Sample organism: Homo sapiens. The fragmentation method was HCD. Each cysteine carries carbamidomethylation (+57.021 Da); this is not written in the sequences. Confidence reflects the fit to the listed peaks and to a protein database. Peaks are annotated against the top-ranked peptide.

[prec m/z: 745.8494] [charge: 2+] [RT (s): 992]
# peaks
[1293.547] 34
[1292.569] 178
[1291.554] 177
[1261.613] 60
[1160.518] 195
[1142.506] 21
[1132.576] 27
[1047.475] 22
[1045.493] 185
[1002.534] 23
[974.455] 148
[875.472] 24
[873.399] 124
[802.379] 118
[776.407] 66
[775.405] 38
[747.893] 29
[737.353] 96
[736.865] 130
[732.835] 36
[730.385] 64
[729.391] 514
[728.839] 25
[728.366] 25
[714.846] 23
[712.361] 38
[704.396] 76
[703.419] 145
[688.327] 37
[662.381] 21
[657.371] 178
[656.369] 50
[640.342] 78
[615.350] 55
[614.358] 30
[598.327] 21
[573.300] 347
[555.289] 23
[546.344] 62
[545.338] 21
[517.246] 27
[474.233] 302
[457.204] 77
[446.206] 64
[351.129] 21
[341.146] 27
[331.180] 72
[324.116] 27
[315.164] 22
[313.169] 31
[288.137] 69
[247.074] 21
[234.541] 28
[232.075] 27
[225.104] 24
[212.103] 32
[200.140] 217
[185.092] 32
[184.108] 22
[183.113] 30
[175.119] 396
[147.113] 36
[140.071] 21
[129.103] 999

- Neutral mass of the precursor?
  1489.684 Da. Working: subtract the proton mass 1.00728 from the m/z, then multiply by 2.

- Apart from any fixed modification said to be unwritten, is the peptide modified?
  None to report.

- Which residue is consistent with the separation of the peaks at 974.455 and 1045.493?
  The two peaks differ by 71.038; this matches alanine (A), residue mass 71.037.

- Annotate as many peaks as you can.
  175.119 -> y1, 183.113 -> b2-NH3, 185.092 -> internal-PS, 200.140 -> b2, 247.074 -> internal-MD, 313.169 -> b3-H2O, 331.180 -> b3, 446.206 -> b4, 457.204 -> y4-NH3, 474.233 -> y4, 517.246 -> b5, 555.289 -> y5-H2O, 573.300 -> y5, 688.327 -> y6, 873.399 -> y8, 974.455 -> y9, 1045.493 -> y10, 1142.506 -> y11-H2O, 1160.518 -> y11, 1291.554 -> y12

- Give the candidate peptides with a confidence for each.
  AKMDATANDVPSDR
Probability: 99%

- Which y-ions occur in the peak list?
  y1, y4, y5, y6, y8, y9, y10, y11 and y12.

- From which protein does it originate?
  Protein disulfide-isomerase A4 (PDIA4, P13667), residues 581 to 594.

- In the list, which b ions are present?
  b2, b3, b4 and b5.

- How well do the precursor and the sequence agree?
  Theory gives m/z 745.8488; the error is then +0.8 ppm.